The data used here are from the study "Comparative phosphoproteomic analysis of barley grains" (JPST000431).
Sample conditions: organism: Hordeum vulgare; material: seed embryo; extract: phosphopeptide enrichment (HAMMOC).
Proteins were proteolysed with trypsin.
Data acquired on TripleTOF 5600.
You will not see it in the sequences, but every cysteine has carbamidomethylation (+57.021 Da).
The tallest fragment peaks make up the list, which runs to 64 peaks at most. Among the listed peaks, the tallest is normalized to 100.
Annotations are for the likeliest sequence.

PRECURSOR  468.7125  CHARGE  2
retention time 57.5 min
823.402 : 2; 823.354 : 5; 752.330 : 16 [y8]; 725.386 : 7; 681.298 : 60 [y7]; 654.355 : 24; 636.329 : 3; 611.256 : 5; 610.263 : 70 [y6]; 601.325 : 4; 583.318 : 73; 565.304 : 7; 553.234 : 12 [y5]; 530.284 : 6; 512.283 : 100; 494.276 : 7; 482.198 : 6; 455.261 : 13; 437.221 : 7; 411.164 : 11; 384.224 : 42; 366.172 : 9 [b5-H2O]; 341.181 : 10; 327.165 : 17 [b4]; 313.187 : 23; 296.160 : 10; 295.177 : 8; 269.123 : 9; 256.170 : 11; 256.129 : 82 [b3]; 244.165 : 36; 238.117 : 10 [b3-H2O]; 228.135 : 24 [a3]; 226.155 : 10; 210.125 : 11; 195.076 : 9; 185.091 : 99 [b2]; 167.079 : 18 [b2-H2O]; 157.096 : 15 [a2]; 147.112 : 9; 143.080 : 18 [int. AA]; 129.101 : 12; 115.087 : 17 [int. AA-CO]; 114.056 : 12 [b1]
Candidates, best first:
#1 [Acetyl]-AAAAGGM[Oxidation]SSR (0.95)
Modified residues: acetylation on the N-terminus and oxidation on M7
Formula: C35H61N13O15S
Theoretical neutral mass: 935.4131 Da
Share of listed intensity explained: 50%
Bond coverage: 5 of 9
Precursor neutral mass: 935.410 Da
Stretches of unproven order: G6-R10